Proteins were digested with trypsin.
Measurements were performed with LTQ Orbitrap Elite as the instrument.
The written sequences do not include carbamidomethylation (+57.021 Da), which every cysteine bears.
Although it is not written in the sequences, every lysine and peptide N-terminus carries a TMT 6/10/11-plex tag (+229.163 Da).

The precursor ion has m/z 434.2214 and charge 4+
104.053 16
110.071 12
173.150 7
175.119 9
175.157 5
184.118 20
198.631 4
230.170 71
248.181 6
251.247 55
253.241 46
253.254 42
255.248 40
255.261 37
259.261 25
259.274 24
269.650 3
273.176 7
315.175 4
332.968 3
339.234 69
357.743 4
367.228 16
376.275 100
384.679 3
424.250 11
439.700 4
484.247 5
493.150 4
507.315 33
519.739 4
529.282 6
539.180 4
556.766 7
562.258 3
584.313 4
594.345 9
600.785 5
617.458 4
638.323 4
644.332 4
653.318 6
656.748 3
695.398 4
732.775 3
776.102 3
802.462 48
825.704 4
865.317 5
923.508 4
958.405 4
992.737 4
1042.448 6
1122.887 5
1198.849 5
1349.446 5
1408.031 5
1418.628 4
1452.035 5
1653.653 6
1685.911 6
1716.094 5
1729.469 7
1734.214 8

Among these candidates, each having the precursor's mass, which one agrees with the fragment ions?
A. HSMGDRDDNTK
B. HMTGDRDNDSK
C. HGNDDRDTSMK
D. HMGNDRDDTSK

Candidate C. Per candidate, the matched b and y ions number 3 for A, 3 for B, 10 for C and 3 for D.

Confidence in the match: 0.99
Explained peaks:
376.275 → y1
230.170 → tag ion
339.234 → a1
507.315 → y2
184.118 → b1^2+
104.053 → immonium M
367.228 → b1
110.071 → immonium H
424.250 → b2
594.345 → y3
653.318 → b4
695.398 → y4
384.679 → b5^2+
269.650 → b3^2+